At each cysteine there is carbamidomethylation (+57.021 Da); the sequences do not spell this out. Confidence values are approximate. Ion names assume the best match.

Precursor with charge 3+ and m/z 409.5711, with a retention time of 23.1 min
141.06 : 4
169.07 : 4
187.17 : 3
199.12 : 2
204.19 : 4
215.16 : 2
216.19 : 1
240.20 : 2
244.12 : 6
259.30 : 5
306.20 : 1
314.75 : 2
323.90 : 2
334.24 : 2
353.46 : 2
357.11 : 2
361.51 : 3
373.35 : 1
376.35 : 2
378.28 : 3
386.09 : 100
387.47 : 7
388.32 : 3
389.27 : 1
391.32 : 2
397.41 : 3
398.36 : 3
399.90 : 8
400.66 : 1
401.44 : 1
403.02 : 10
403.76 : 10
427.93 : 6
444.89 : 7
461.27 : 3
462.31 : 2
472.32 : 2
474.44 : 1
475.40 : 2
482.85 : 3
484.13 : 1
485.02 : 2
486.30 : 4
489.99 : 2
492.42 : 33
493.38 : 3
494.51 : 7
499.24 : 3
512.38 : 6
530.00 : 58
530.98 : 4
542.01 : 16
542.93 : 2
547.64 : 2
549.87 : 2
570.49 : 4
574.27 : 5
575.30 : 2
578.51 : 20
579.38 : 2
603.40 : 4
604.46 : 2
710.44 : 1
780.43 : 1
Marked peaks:
ion	m/z
a2	141.06
b2	169.07
b3	240.20
y10^3+	386.09
y7^2+	444.89
y8^2+	494.51
y9^2+	530.00
y10^2+	578.51
Putative peptide: APAVLEEIKEK - high, 99%
Molecular formula: C55H95N13O18
Mass error: -0.3 ppm
Cleavages seen: 4 of 10
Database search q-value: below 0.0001
Neutral mass: 1225.691 Da

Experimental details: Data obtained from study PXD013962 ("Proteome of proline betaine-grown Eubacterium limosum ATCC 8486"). The material is from Eubacterium limosum. Conditions of this sample: strain: ATCC 8486; material: cells; medium: defined medium with 50 mM proline betaine; treatment: growth substrate proline betaine. Enzyme used for proteolysis: trypsin. Note that the instrument was Orbitrap Fusion. Fragment masses are of low resolution, good to about 0.5 m/z.